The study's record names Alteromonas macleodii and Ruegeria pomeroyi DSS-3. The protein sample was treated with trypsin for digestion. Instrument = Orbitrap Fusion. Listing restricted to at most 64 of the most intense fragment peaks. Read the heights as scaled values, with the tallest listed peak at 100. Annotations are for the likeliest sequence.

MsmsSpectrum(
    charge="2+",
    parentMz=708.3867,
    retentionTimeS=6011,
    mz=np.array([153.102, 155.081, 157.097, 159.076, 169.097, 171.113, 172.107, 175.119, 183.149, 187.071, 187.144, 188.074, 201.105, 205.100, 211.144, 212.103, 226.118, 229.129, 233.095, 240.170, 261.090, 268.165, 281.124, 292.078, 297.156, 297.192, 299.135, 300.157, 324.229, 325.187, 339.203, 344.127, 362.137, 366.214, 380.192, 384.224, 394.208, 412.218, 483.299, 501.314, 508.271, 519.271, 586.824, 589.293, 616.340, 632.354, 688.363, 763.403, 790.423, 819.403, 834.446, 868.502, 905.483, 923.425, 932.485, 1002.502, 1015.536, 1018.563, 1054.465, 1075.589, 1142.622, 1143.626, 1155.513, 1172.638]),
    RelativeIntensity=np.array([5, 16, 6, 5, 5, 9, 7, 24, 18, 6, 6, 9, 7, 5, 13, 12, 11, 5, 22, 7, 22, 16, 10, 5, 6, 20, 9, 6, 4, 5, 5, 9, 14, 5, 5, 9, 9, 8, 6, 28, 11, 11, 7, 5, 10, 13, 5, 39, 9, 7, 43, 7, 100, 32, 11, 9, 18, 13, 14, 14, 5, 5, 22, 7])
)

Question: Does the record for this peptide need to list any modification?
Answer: No reportable modification.

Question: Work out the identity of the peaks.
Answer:
175.119: y1
501.314: y5
616.340: y6
763.403: y7
834.446: y8
905.483: y9
1018.563: y10
1075.589: y11
1172.638: y12
586.824: y12^2
229.129: y2-NH3
169.097: b2-H2O
226.118: b3-H2O
380.192: b5-H2O
212.103: internal-GPG
268.165: internal-PGI
299.135: internal-SGPG
325.187: internal-GPGI
339.203: internal-PGIA

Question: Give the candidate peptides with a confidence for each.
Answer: VSGPGIAAFDAAIAR
Certainty: high, 99%